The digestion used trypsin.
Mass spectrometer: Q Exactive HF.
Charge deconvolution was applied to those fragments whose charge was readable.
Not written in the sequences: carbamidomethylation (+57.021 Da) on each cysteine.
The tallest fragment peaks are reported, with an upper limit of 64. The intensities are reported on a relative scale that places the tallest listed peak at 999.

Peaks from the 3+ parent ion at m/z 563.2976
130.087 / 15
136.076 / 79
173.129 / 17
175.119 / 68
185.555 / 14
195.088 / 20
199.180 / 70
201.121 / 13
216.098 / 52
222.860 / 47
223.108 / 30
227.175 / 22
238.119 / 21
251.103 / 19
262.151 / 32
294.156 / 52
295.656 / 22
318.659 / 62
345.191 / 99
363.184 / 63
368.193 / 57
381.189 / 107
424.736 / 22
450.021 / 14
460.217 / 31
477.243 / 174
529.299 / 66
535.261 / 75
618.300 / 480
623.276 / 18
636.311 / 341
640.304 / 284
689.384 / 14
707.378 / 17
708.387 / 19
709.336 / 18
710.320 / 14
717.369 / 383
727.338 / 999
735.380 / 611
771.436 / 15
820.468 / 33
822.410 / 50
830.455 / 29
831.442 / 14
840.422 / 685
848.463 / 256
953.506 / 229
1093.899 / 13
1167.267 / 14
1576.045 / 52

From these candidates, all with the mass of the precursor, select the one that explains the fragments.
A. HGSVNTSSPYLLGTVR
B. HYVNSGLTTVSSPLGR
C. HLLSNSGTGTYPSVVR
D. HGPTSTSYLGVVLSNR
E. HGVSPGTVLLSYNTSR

Result: E, HGVSPGTVLLSYNTSR. Matches among the b and y ions: 3 for A, 2 for B, 1 for C, 2 for D and 17 for E.

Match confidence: 0.99
Assigned peaks: y1 175.119, y2 262.151, y4 477.243, y5 640.304, y6 727.338, y7 840.422, y8 953.506, b2 195.088, b3 294.156, b4 381.189, b6 535.261, b7 636.311, b7++ 318.659, b8 735.380, b8++ 368.193, b9 848.463, b9++ 424.736, y3-H2O 345.191, y4-NH3 460.217, y5-NH3 623.276, y7-H2O 822.410, b7-H2O 618.300, b8-H2O 717.369, b9-H2O 830.455, a9 820.468, int. LL-CO 199.180, int. NT 216.098, int. SY-CO 223.108, int. LL 227.175, int. SY 251.103, immonium Y 136.076